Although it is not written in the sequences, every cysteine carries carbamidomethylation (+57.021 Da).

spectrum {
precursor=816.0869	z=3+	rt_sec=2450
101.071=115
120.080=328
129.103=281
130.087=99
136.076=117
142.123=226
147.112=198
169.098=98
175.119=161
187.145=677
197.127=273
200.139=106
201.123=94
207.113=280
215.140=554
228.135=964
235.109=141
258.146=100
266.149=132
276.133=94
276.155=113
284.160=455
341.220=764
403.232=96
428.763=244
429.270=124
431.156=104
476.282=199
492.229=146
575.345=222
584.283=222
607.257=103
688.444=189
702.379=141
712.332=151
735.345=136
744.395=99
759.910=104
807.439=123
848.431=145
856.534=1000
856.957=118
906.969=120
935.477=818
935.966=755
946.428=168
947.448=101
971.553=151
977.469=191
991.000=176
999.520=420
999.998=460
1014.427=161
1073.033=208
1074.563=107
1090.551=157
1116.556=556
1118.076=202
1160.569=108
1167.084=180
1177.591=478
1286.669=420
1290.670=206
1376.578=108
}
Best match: ITSFQGTGRPDPSMDPALVTSLR
Certainty: 99%
Mass error: +2.7 ppm
Bond coverage: 13 of 22
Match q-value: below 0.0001
Organism: Arabidopsis thaliana
Order taken from the database: T7-D11, P12-M14, P16-A17, T20-L22
Assignments:
* 101.071 = immonium Q
* 120.080 = immonium F
* 169.098 = internal-PA
* 175.119 = y1
* 187.145 = a2
* 197.127 = b2-H2O
* 201.123 = internal-VT
* 207.113 = internal-SF-CO
* 215.140 = b2
* 235.109 = internal-SF
* 276.133 = internal-FQ
* 284.160 = b3-H2O
* 428.763 = y8++
* 431.156 = internal-DPSM
* 476.282 = y4
* 575.345 = y5
* 688.444 = y6
* 856.534 = y8
* 906.969 = y17++
* 935.477 = y18++
* 971.553 = y9
* 977.469 = b19-NH3++
* 991.000 = y19-NH3++
* 999.520 = y19++
* 1073.033 = y20++
* 1116.556 = y21++
* 1160.569 = b11
* 1167.084 = y22++
* 1286.669 = y12

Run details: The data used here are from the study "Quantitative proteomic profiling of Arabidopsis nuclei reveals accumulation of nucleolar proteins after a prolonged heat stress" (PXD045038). The sample was prepared from Arabidopsis thaliana. Percoll-gradient nuclei isolation from seedlings; nuclear proteins stacked in SDS-PAGE gel, in-gel trypsin digestion; nanoAcquity nanoLC coupled to Q Exactive Plus, data-dependent acquisition, label-free XIC quantification (Proline). The sample: strain: Col-0; material: seedling nuclei; time: 15-day-old seedlings; medium: MS medium with 1% sucrose; extract: nuclear protein extract. The digesting enzyme was trypsin. The measurements were made on Q Exactive Plus.